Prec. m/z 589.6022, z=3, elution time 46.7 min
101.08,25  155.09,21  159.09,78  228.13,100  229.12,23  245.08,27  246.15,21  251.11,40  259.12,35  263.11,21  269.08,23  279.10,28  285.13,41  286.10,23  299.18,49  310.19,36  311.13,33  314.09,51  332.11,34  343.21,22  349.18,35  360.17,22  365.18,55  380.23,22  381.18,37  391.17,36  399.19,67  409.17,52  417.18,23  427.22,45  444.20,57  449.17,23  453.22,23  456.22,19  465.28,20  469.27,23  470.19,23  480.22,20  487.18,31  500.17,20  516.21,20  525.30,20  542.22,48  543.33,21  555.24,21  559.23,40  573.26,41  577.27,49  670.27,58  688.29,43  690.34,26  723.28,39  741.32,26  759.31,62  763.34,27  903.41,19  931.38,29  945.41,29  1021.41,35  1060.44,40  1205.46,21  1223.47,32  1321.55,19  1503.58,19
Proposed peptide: EDSLQDAWDYVQAQV (confidence 0.99)
Mods: none
Molecular formula: C77H111N19O29
Precursor error: +3.0 ppm
Backbone bonds with an ion: 7 of 14
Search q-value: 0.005
Species: Homo sapiens
Observed mass: 1765.785 Da
Peak labels: y2-18 (228.13); imm(W) (159.09); b7 (759.31); b6-18 (670.27); b3-18 (314.09); b6 (688.29); b5 (573.26); b3 (332.11); b10 (1223.47); b8 (945.41); y6-17 (690.34); y2-17 (229.12); y2 (246.15); b10-18 (1205.46); b5-18 (555.24)

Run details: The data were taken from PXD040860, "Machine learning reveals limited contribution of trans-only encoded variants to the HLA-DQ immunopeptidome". The sample comes from Homo sapiens. The sample: run type: fraction series; strain: IHW09063; material: HLA-homozygous B lymphoblastoid cells; medium: RPMI with 15% fetal bovine serum and sodium pyruvate; extract: HLA-DQ-bound peptides (SPVL3 antibody affinity eluate); fraction: RP-HPLC fraction 26. A protease was not used on the sample before the peptides were measured. The data come from TripleTOF 5600.